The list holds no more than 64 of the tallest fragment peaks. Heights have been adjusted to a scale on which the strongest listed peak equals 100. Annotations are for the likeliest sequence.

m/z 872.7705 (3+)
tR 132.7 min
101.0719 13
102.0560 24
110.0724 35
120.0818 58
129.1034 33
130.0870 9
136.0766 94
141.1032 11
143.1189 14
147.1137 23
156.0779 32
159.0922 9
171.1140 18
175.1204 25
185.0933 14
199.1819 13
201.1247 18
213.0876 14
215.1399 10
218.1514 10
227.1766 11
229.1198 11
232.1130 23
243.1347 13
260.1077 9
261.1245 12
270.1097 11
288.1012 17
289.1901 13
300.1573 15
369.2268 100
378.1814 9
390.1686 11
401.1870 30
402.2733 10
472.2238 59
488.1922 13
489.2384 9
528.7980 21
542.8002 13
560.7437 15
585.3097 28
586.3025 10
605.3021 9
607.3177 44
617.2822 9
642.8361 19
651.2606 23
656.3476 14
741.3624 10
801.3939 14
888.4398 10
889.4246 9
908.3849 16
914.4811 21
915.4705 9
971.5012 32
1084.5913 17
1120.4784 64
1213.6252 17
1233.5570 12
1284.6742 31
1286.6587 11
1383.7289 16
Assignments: 136.0766 immonium Y, 1120.4784 y10, 607.3177 b12(2+), 110.0724 immonium H, 971.5012 b10, 156.0779 y1, 1284.6742 b13, 102.0560 immonium E, 651.2606 y5, 914.4811 b9, 642.8361 b13(2+), 1084.5913 b11, 1213.6252 b12, 1383.7289 b14, 908.3849 y8, 560.7437 y10(2+), 300.1573 int GLE, 801.3939 b8, 542.8002 b11(2+), 488.1922 y4, 1233.5570 y11, 270.1097 int PDG, 617.2822 y11(2+)
What it could be:
#1 YGSLHGSVLGLEAVLPDGTVYNSMH 0.99
Molecular formula: C116H178N30O37S
Theoretical neutral mass: 2615.2690 Da
Error: +7.9 ppm
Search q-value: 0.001
Taxon: Candida albicans
Termini: one end was not made by the enzyme

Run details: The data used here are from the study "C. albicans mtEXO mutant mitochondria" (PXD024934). Species: Candida albicans. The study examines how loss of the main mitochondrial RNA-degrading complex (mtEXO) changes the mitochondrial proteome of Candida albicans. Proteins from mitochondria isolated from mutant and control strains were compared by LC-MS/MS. Sample details: material: isolated mitochondria; extract: FASP trypsin digest. Peptides were generated by digestion with trypsin. These are HCD spectra acquired on LTQ Orbitrap Elite.